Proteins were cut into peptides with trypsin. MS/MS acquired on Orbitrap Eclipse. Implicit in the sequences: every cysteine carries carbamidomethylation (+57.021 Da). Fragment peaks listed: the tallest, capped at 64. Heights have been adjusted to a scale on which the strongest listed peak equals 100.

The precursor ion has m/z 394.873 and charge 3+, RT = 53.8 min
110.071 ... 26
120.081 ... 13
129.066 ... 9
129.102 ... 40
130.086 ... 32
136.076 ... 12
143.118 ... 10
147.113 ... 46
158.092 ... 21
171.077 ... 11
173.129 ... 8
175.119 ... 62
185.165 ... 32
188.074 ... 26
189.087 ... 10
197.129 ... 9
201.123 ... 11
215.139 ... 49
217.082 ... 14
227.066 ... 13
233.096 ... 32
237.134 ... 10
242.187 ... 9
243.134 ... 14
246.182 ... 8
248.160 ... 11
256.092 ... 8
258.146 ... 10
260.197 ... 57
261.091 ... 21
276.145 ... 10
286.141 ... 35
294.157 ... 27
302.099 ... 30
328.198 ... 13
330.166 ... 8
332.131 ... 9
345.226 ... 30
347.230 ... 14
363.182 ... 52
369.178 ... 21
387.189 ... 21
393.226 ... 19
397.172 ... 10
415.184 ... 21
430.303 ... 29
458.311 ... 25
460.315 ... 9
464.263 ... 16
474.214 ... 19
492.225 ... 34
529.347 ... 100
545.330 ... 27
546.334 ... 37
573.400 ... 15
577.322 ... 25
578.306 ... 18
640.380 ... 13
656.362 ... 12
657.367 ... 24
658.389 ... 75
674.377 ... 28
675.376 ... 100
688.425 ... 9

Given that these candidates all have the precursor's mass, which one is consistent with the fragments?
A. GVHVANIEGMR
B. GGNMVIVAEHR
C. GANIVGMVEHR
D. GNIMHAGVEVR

GVHVANIEGMR, candidate A. Matched b and y fragment ions: 7 for A, 1 for B, 2 for C and 1 for D.

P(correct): 0.99
Labelled peaks: [(175.119, "y1"), (363.182, "y3"), (492.225, "y4"), (294.157, "b3"), (393.226, "b4"), (464.263, "b5"), (578.306, "b6"), (158.092, "y1-NH3"), (474.214, "y4-H2O"), (387.189, "y7-NH3²⁺"), (276.145, "b3-H2O"), (129.102, "a2"), (110.071, "imm(H)")]
Probably mixed in: IEDGLLK/2 at m/z 394.23, with y1 147.113, b2 243.134, y2 260.197, b4 415.184, y4 430.303, y5 545.330, y6 674.377